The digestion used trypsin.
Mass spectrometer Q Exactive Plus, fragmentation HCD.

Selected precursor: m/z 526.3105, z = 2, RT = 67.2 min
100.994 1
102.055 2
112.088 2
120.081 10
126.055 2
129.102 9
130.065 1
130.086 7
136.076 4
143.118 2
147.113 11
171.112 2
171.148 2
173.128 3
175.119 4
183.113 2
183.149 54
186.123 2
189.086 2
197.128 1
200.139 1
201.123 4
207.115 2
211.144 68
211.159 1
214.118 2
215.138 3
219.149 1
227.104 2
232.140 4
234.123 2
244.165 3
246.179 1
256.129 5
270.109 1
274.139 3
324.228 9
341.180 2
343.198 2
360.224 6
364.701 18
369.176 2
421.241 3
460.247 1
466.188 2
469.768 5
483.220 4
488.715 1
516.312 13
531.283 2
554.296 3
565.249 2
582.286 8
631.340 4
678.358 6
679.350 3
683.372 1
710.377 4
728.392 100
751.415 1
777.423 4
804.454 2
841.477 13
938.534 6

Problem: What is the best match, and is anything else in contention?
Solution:
* LPIPDGVNVK 99%

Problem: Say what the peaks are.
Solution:
147.11  y1+
246.18  y2+
360.22  y3+
516.31  y5+
631.34  y6+
728.39  y7+
364.70  y7++
841.48  y8+
421.24  y8++
938.53  y9+
469.77  y9++
211.14  b2+
324.23  b3+
129.10  y1-H2O+
130.09  y1-NH3+
343.20  y3-NH3+
710.38  y7-H2O+
183.15  a2+
186.12  VN-CO internal
214.12  VN internal
270.11  PDG internal
369.18  PDGV internal
483.22  PDGVN internal
582.29  PDGVNV internal

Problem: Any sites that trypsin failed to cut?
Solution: Zero.

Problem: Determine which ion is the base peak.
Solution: m/z 728.392 is labelled y7+, which refers to the last 7 residues (PDGVNVK), charge 1+.

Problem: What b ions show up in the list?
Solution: b2 and b3.